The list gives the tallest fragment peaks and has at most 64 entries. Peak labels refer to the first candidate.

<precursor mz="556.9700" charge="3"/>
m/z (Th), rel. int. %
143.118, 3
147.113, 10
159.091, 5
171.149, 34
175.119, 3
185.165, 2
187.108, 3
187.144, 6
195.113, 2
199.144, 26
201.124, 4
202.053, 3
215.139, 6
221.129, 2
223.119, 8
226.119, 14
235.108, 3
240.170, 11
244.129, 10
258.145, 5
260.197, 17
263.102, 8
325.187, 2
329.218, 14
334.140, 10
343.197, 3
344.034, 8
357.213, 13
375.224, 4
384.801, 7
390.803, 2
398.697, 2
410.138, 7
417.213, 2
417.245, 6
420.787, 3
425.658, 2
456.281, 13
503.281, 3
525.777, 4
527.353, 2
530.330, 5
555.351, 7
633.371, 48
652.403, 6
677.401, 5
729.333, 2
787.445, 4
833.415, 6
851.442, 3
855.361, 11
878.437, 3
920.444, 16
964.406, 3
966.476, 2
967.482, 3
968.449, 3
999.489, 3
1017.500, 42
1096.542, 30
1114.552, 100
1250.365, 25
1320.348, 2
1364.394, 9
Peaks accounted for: 1114.55 = y10, 1017.50 = y9, 171.15 = a2, 1096.54 = y10-H2O, 199.14 = b2, 260.20 = y2, 920.44 = y8, 226.12 = int VSG-H2O, 357.21 = y3-H2O, 244.13 = int VSG, 147.11 = y1, 555.35 = b6, 833.42 = y7, 652.40 = b7, 258.15 = int SGL, 159.09 = W immonium, 375.22 = y3, 999.49 = y9-H2O, 187.11 = int VS, 503.28 = y4, 343.20 = int VVSG, 195.11 = int PP, 527.35 = a6, 417.21 = y7++
Leading candidate: VVVSGLPPSGSWQDLK
P(correct): 99%
Theoretical neutral mass: 1667.8883 Da
Precursor mass error: -0.1 ppm
Matched intensity: 58%
Cleavages seen: 9 of 15
Species: Mus musculus
Measured neutral mass: 1667.888 Da

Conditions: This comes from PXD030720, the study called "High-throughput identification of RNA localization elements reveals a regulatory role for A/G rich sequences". Sample source (organism): Mus musculus. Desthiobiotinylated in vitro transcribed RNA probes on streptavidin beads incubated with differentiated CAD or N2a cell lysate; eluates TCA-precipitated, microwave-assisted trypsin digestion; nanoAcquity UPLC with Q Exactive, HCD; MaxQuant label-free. Sample conditions: material: RNA pull-down eluate from differentiated neuronal cell lysate; extract: desthiobiotinylated RNA affinity purification. Proteins were subjected to digestion with trypsin. Mass spectrometer: Q Exactive HF. Fragment m/z values are singly charged equivalents where a charge could be assigned, and as recorded otherwise.